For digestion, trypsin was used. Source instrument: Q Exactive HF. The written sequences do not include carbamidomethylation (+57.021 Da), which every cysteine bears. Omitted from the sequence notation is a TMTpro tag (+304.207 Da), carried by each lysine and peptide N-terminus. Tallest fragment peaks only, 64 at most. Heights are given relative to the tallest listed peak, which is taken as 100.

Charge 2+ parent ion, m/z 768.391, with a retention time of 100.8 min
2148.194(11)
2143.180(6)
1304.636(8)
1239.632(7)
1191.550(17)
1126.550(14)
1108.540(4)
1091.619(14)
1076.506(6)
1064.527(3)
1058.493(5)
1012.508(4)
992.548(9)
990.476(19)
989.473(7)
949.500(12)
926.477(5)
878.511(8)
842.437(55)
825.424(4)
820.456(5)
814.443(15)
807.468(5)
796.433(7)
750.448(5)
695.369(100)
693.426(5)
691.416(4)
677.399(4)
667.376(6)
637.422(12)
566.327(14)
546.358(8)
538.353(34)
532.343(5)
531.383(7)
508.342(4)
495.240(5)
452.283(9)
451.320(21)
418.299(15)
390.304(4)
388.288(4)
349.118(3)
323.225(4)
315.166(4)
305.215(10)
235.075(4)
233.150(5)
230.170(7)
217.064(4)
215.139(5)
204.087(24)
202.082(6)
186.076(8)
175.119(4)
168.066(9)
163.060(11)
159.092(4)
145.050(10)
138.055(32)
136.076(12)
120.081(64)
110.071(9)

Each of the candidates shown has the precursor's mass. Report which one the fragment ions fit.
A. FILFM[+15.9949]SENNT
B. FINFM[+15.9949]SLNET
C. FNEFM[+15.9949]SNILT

Result: C, FNEFM[+15.9949]SNILT. Looking at matched b and y ions, we get 1 for A, 1 for B and 7 for C.

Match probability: 0.99
Fragment matches: 120.081: F immonium | 215.139: y2-H2O | 233.150: y2 | 305.215: tag ion | 315.166: int. SNI | 349.118: int. M[+15.9949]SN | 452.283: b1 | 566.327: b2 | 667.376: a3 | 695.369: b3 | 814.443: a4 | 842.437: b4 | 989.473: b5 | 1012.508: b6-CH4SO | 1058.493: b6-H2O | 1076.506: b6 | 1126.550: b7-CH4SO | 1239.632: b8-CH4SO